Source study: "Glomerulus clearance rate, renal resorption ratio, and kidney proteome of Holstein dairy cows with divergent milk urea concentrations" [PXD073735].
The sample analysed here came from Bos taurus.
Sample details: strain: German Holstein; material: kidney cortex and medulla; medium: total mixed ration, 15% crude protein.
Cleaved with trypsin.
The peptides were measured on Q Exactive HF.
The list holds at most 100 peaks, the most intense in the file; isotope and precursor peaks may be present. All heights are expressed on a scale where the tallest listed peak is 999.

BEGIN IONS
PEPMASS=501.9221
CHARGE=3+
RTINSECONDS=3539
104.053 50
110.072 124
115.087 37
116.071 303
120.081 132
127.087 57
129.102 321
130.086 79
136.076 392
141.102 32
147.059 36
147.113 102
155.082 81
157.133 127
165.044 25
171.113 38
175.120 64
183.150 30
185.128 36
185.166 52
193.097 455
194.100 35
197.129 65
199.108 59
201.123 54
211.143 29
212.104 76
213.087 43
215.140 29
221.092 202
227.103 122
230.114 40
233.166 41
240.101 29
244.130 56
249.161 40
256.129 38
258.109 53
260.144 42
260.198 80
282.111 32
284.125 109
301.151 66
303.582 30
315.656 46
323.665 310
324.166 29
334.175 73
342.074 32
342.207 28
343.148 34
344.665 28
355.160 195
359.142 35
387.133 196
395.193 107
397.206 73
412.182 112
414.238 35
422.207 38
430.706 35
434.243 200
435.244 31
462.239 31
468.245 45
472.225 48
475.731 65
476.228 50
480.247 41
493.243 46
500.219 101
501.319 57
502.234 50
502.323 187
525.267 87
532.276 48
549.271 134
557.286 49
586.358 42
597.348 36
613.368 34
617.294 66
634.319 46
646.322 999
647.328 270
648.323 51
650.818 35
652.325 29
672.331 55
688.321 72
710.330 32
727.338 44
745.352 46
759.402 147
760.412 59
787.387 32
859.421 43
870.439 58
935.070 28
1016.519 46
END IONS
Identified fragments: y(1) (147.113) | y(2) (260.198) | y(3) (434.243) | y(4) (549.271) | y(5) (646.322) | y(5)^2 (323.665) | y(6) (759.402) | y(8) (1016.519) | y(9)^2 (557.286) | b(2) (221.092) | b(3) (334.175) | b(6) (617.294) | b(7) (745.352) | y(1)-18 (129.102) | y(1)-17 (130.086) | y(7)-17 (870.439) | b(7)-18 (727.338) | a(2) (193.097) | GP-28 internal (127.087) | GP internal (155.082) | LG internal (171.113) | LP-28 internal (183.150) | PE-28 internal (199.108) | LP internal (211.143) | PD internal (213.087) | PE internal (227.103) | EQ-28 internal (230.114) | EQ internal (258.109) | GPE internal (284.125) | PEQ internal (355.160) | PDC[+71.0371] internal (387.133) | LGPE internal (397.206) | GPEQ internal (412.182) | PEQL internal (468.245) | LPDC[+71.0371] internal (500.219) | immonium Y (136.076) | a(2)+i (194.100) | y(5)^2+i (324.166) | y(3)+i (435.244) | y(5)+i (647.328) | y(6)+i (760.412)
Candidate sequences:
1. GYLGPEQLPDC[+71.0371]LK - 0.99
Mods: propionamide on C11; Formula: C67H106N16O21S; Monoisotopic mass: 1502.7439 Da; Precursor mass error: +0.4 ppm; Share of listed intensity explained: 63%; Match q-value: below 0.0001; Protein match: Malate dehydrogenase, mitochondrial (MDH2, Q32LG3); Residues: 79-91; Neutral mass: 1502.744 Da